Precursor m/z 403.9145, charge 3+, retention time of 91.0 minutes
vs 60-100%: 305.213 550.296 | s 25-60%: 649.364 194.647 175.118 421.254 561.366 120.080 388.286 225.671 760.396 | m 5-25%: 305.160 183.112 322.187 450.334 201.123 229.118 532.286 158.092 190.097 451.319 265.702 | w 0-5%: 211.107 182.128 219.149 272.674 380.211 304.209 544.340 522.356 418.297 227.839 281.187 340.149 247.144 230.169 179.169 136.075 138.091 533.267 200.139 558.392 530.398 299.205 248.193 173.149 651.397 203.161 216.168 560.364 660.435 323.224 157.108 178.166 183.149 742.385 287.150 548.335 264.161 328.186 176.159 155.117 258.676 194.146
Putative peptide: K[TMTpro]QVEVFR
Conf.: 75%
Could also be: [TMTpro]-KQVEVFR - 10%
Too few site-determining ions to place the modification firmly.
Source protein: Proteasome activator complex subunit 2 (PSME2, Q9UL46); Measured neutral mass: 1208.722 Da
Interpreted peaks, taking the likeliest candidate:
175.118,y(1) +R
322.187,y(2) +F
421.254,y(3) +V
550.296,y(4) +E
649.364,y(5) +V
561.366,b(2) +K[TMTpro]Q
281.187,b(2)²⁺
660.435,b(3) +V
157.108,y(1)-H2O
158.092,y(1)-NH3
305.160,y(2)-NH3
532.286,y(4)-H2O
533.267,y(4)-NH3
760.396,y(6)-NH3
380.211,y(6)-H2O²⁺
544.340,b(2)-NH3
272.674,b(2)-NH3²⁺
201.123,internal VE-CO
211.107,internal VE-H2O
219.149,internal VF-CO
229.118,internal VE
247.144,internal VF
328.186,internal VEV
120.080,imm F
305.213,intact tag

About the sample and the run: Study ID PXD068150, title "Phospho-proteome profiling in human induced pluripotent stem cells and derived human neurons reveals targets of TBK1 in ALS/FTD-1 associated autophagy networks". The sample derives from Homo sapiens. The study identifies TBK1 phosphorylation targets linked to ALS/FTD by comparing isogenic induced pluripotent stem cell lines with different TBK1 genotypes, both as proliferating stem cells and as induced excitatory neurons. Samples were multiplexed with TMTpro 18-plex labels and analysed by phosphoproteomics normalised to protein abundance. The proteins were cleaved with trypsin. The technique used to fragment the peptides was HCD.